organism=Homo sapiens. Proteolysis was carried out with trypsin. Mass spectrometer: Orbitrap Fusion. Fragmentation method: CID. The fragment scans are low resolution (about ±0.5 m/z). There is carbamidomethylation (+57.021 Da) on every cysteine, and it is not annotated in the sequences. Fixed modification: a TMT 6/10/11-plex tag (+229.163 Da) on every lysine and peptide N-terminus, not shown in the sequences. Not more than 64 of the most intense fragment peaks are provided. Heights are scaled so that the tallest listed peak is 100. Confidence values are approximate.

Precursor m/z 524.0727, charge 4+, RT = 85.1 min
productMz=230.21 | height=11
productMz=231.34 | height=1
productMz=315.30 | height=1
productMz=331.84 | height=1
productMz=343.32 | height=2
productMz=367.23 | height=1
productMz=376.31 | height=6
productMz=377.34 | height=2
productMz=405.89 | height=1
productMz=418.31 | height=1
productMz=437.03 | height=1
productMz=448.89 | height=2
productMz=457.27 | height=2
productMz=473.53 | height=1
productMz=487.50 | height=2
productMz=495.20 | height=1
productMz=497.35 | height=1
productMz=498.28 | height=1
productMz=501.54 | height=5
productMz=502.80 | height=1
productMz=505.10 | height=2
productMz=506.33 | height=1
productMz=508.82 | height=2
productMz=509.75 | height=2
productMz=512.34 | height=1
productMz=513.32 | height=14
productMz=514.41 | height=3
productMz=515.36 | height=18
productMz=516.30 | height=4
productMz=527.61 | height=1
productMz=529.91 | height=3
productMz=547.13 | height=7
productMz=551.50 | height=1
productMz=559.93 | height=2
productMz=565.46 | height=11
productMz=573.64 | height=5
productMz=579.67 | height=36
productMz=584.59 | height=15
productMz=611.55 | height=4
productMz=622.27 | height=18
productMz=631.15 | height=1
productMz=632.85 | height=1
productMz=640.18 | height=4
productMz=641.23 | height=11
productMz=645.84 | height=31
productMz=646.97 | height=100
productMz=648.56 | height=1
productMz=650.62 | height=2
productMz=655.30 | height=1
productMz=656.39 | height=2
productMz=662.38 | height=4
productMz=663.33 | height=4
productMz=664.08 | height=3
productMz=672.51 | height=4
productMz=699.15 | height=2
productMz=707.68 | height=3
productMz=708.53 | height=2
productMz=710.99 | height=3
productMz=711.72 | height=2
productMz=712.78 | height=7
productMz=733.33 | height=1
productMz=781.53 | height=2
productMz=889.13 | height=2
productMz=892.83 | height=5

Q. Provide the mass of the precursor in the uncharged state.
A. Using (m/z − 1.00728) × 4, the mass is 2092.262 Da.

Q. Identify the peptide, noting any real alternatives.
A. IGDKEGALTAFRK
Est. probability: 99%

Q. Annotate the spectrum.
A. b8^2 = 622.27, b3 or y2-NH3 = 515.36, y12^3 = 584.59, b7^2 or y11^3 = 565.46, y8^2 = 547.13, y1 = 376.31, b5^2 = 501.54, b9^2 = 672.51, y3-NH3 = 662.38, y9^2 = 611.55, b6^2 = 529.91, y1+i = 377.34